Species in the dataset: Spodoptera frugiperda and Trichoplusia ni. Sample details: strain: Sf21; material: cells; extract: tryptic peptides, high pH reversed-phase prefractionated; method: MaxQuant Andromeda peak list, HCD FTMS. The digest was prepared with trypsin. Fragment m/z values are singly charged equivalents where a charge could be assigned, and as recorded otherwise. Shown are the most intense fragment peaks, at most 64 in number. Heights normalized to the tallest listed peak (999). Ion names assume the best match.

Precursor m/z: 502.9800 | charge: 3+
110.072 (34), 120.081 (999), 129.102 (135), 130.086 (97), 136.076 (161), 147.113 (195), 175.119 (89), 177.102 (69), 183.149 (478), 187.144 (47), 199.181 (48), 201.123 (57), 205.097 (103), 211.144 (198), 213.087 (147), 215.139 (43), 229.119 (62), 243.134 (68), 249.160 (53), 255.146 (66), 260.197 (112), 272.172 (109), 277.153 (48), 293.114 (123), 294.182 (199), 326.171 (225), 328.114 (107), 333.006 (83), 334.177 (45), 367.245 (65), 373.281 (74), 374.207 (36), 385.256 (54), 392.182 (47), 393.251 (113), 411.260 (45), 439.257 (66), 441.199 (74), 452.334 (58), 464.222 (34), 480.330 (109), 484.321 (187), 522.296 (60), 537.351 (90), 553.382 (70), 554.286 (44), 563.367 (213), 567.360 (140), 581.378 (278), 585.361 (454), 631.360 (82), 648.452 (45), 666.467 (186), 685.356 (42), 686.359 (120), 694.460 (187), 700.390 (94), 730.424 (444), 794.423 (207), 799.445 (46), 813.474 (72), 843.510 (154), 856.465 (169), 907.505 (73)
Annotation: 147.11 is y1 | 260.20 is y2 | 373.28 is y3 | 187.14 is y3^2+ | 585.36 is y5 | 700.39 is y6 | 813.47 is y7 | 367.25 is b3 | 480.33 is b4 | 581.38 is b5 | 694.46 is b6 | 129.10 is y1-18 | 130.09 is y1-17 | 175.12 is b3-18^2+ | 563.37 is b5-18 | 452.33 is a4 | 553.38 is a5 | 666.47 is a6 | 326.17 is internal-LDP | 328.11 is internal-DPD | 439.26 is internal-ILDP | 441.20 is internal-LDPD
Top candidate: RPLLTILDPDLIK (confident)
Modifications: none; Monoisotopic mass: 1505.9181 Da; Matched intensity: 36%; Cleavages seen: 9 of 12; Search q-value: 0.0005; Neutral mass: 1505.918 Da